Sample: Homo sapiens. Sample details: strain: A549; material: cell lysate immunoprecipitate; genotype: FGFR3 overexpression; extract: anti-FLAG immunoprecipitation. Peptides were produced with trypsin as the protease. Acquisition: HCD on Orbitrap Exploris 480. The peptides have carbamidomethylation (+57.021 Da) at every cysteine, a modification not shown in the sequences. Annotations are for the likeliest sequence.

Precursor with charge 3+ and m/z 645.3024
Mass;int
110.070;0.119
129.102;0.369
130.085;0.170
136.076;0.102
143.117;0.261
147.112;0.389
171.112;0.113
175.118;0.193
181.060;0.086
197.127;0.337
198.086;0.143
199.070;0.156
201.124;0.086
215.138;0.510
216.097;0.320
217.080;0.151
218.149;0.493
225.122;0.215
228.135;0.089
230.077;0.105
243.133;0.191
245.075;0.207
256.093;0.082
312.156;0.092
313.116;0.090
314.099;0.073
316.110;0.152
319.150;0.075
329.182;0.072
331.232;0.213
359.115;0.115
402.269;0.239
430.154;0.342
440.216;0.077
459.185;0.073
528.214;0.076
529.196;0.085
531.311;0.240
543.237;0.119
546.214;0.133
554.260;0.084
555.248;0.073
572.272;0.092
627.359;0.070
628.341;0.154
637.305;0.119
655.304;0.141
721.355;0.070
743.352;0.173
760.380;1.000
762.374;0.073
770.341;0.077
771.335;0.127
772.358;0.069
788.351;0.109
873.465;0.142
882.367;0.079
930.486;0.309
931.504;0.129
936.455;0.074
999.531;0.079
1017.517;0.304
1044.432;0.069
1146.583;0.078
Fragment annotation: 147.112 = y1; 218.149 = y2; 331.232 = y3; 402.269 = y4; 531.311 = y5; 760.380 = y7; 873.465 = y8; 930.486 = y9; 1017.517 = y10; 243.133 = b2; 572.272 = b5; 129.102 = y1-H2O; 130.085 = y1-NH3; 201.124 = y2-NH3; 743.352 = y7-NH3; 225.122 = b2-H2O; 312.156 = b3-H2O; 440.216 = b4-H2O; 554.260 = b5-H2O; 655.304 = b6-H2O; 215.138 = a2; 143.117 = internal GL-CO; 171.112 = internal GL; 198.086 = internal SQ-H2O; 199.070 = internal TD-H2O; 216.097 = internal SQ; 217.080 = internal TD; 228.135 = internal LN; 230.077 = internal ND; 245.075 = internal DE; 316.110 = internal DEA; 329.182 = internal LSQ; 359.115 = internal NDE; 430.154 = internal NDEA; 459.185 = internal QNTD
Match: ELSQNTDESGLNDEAIAK
Certainty: 99%
Modifications: none | Explained intensity: 72% | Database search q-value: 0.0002 | Source protein: Replication factor C subunit 1 (RFC1, P35251) | Position in protein: 188-205 | Taxon: Homo sapiens | Neutral mass: 1932.885 Da